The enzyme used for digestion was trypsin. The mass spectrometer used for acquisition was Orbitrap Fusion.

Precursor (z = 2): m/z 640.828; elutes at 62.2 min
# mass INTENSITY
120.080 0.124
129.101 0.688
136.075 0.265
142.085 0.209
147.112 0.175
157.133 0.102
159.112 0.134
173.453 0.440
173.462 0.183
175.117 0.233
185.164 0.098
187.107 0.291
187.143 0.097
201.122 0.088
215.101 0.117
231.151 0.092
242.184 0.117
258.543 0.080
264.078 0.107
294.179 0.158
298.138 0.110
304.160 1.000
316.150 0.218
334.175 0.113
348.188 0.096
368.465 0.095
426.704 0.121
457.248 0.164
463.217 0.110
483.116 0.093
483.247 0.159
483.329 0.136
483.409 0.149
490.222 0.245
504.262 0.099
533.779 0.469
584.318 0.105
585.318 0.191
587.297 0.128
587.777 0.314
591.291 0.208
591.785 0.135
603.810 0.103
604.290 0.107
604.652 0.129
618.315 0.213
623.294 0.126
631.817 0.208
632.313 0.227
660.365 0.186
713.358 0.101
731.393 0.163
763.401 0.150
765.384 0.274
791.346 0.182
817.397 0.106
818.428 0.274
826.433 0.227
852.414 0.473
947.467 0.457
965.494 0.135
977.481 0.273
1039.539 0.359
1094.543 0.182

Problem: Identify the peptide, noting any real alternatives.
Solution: VDTLSFKADER
ID confidence: almost certain

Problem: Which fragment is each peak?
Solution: 304.16 [y2]; 852.41 [y7]; 533.78 [y9^2+]; 187.11 [a2]; 765.38 [y6]; 977.48 [b9]; 490.22 [y4]; 175.12 [y1]; 632.31 [prec-NH3^2+]; 316.15 [b3]; 618.32 [y5]; 631.82 [prec-H2O^2+]; 591.29 [y10^2+]; 483.25 [y8^2+]; 965.49 [y8]; 120.08 [Imm-F]; 215.10 [b2]; 298.14 [b3-H2O]; 348.19 [internal-LSF]